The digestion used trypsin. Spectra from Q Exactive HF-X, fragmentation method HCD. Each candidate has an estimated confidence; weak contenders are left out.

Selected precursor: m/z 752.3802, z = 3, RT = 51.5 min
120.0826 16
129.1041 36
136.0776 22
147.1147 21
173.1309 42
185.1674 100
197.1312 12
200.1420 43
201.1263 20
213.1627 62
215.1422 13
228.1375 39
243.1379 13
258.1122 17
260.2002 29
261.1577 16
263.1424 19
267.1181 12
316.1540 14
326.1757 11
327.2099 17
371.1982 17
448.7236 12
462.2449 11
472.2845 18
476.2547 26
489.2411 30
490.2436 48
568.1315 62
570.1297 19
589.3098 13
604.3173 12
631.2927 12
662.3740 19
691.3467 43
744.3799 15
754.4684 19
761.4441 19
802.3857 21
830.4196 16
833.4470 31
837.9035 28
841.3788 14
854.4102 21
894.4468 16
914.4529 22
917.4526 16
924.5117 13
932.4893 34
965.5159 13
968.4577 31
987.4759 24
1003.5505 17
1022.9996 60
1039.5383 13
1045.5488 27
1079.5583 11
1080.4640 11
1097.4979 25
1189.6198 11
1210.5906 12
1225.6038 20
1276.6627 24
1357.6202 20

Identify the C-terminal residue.
Lysine (K)

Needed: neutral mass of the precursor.
The expression (m/z − 1.00728) × 3 evaluates to 2254.119 Da.

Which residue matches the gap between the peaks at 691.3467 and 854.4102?
Gap of 163.0635 observed, consistent with residue mass 163.0633 for tyrosine (Y).

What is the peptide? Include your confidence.
* KNQEMLSTLLENYSQSQNK | 99%

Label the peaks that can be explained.
y1-H2O at 129.10; immonium Y at 136.08; y1 at 147.11; y2 at 261.16; b5++ at 316.15; y4 at 476.25; y5 at 604.32; b5 at 631.29; y6 at 691.35; b6 at 744.38; y7 at 854.41; b8-H2O at 914.45; y8 at 968.46; b9 at 1045.55; y9-NH3 at 1080.46; y9 at 1097.50; y10 at 1210.59

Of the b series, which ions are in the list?
b5, b6 and b9.

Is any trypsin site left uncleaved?
1, located after K1.

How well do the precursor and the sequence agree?
Error in ppm: +12.8 (calculated m/z 752.3706).